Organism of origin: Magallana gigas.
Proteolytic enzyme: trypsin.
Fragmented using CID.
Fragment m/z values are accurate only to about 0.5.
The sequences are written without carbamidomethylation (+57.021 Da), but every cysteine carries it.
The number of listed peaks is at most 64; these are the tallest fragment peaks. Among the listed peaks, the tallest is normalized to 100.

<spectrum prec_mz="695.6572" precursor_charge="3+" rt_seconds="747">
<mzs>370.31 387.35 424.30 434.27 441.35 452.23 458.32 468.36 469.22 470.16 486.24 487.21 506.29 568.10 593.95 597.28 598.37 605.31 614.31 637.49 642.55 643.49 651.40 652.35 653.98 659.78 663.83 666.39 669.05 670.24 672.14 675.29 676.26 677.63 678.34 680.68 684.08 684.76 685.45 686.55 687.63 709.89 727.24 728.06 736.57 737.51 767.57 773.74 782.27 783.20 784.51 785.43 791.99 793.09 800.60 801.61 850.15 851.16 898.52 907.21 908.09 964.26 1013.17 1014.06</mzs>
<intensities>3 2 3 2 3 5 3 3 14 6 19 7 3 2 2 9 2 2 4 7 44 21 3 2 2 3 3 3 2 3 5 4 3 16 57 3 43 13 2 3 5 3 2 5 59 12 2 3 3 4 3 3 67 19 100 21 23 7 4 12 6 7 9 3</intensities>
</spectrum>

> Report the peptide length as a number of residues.
It contains 20 residues.

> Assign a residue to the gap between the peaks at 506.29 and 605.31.
They sit 99.02 apart, and that matches valine (V) (residue mass 99.07).

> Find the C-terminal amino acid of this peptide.
K, lysine.

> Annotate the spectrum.
b5-NH3 = 469.22; b5-NH3 13C = 470.16; b5 = 486.24; b5 13C = 487.21; y5 = 506.29; b6-NH3 = 597.28; b6-NH3 13C = 598.37; y6 = 605.31; b6 = 614.31; y12 2+ = 642.55; y14 2+ = 736.57; y15 2+ = 800.60; y16 2+ = 850.15; y17 2+ = 907.21

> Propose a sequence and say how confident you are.
ASNNVQSTPNSENHVGNSTK
Confidence: 99%